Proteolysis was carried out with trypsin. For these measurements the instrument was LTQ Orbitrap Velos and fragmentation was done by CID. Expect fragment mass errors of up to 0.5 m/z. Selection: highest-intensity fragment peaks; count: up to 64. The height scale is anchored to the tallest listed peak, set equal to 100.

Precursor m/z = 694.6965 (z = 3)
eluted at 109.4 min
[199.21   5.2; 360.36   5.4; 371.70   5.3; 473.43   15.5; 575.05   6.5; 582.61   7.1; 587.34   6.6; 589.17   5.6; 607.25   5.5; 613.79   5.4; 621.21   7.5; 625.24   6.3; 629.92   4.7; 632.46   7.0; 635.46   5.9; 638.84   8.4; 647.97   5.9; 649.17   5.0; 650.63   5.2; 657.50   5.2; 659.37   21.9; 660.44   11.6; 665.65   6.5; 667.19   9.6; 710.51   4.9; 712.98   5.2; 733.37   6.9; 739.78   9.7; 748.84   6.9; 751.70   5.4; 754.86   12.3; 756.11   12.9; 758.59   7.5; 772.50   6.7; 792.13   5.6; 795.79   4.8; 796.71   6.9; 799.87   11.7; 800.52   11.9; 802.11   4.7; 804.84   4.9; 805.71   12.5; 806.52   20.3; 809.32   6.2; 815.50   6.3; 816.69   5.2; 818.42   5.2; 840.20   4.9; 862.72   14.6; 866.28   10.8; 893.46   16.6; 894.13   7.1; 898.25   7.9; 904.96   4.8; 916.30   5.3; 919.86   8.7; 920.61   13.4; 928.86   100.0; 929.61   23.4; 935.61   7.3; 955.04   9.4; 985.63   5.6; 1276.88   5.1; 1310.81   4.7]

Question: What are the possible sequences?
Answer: ILAGEPDHTTLGAFWLANR
P(correct): 99%

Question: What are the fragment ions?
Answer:
199.21 → a2
360.36 → y3
473.43 → y4
638.84 → b13 2+
659.37 → y5
660.44 → y5 13C
751.70 → y13 2+
799.87 → y14 2+
805.71 → b15 2+
806.52 → y6
815.50 → b8-H2O
919.86 → y17-H2O 2+ or y17-NH3 2+
928.86 → y17 2+
1276.88 → b13